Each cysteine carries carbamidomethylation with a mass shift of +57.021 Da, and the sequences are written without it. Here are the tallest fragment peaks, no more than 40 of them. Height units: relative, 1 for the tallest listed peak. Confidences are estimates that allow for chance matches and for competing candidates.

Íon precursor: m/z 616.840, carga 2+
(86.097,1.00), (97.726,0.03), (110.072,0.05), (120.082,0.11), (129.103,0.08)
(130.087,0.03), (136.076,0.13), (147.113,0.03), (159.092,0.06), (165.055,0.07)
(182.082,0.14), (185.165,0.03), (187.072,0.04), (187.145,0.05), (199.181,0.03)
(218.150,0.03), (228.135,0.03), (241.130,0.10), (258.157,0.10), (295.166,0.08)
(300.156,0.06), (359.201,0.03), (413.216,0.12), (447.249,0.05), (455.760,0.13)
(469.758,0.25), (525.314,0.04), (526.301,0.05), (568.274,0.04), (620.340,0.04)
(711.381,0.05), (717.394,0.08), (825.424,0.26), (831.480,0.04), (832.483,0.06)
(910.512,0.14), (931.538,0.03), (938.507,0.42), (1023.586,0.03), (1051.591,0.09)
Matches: {"TRPGIGENLIY": "99%"}
PTMs: none; Chemical formula: C55H89N15O17; Theoretical neutral mass: 1231.6561 Da; Intensity explained: 74%; Cleavages seen: 6 of 10; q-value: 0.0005; Protein: SCP domain-containing protein (NEMVEDRAFT_v1g220123, A7SZU6); Protein's organism: Nematostella vectensis; Cleavage: one end was not made by the enzyme; Residues the ladder does not order: T1-R2, P3-I5, G6-E7
Peak labels: imm(L/I) 86.097 | b9+ 938.507 | b8+ 825.424 | b9++ 469.758 | a9+ 910.512 | y1+ 182.082 | imm(Y) 136.076 | b8++ 413.216 | b2+ 258.157 | b2-NH3+ 241.130 | b10+ 1051.591 | y2+ 295.166 | internal IGE 300.156 | b7+ 711.381 | b10++ 526.301 | internal GE 187.072 | internal PGIGEN 568.274 | b5+ 525.314 | internal NL 228.135

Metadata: The sample was prepared from Nematostella vectensis. Experimental condition: material: whole polyps (3 females pooled); strain: North Carolina population; treatment: control (20 °C, normal conditions). Proteolysis was carried out with trypsin. Instrument: Q Exactive, HCD.